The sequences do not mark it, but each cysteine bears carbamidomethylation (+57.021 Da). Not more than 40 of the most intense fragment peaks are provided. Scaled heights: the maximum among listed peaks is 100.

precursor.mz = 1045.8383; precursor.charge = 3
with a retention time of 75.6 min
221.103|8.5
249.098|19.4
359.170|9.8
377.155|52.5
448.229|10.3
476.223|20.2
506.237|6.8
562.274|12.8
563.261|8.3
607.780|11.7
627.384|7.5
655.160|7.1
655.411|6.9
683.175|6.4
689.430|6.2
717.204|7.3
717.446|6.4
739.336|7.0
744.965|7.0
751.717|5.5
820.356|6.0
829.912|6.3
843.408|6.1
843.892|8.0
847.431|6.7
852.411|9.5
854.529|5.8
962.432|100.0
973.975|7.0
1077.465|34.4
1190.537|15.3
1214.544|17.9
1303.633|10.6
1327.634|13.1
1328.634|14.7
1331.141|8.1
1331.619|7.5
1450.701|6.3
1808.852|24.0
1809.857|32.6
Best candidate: [-17.0265]-QHQVSQETGVHIPNFFLLDPTSDCNLR
Reliability: confident
Formula: C137H207N39O44S
Precursor mass error: +1.6 ppm
Matched intensity: 78%
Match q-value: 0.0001
Stretches of unproven order: Q1-H2, Q6-E7, T8-H11, P13-F15, P20-D23, C24-R27
Fragment ions:
221.103|8.5 (a2)
249.098|19.4 (b2)
359.170|9.8 (PNF internal)
377.155|52.5 (b3)
448.229|10.3 (a4)
476.223|20.2 (b4)
506.237|6.8 (PNFF internal)
562.274|12.8 (y4)
563.261|8.3 (b5)
607.780|11.7 (b11 2+)
627.384|7.5 (?)
655.160|7.1 (?)
655.411|6.9 (?)
683.175|6.4 (?)
689.430|6.2 (?)
717.204|7.3 (?)
717.446|6.4 (?)
739.336|7.0 (?)
744.965|7.0 (?)
751.717|5.5 (?)
820.356|6.0 (b7)
829.912|6.3 (?)
843.408|6.1 (b15 2+)
843.892|8.0 (?)
847.431|6.7 (?)
852.411|9.5 (?)
854.529|5.8 (?)
962.432|100.0 (y8)
973.975|7.0 (?)
1077.465|34.4 (y9)
1190.537|15.3 (y10)
1214.544|17.9 (b11)
1303.633|10.6 (y11)
1327.634|13.1 (b12)
1328.634|14.7 (b12 isotope)
1331.141|8.1 (?)
1331.619|7.5 (?)
1450.701|6.3 (y12)
1808.852|24.0 (y15)
1809.857|32.6 (y15 isotope)

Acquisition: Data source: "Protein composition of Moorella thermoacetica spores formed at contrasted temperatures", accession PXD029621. Organism(s): Moorella thermoacetica ATCC 39073. The sample: strain: ATCC 39073; material: spores; treatment: sporulation at 55 °C; medium: meat liver agar; extract: total spore protein extract. The peptides come from proteins digested with trypsin. Instrument = Exactive Plus; fragmentation = HCD.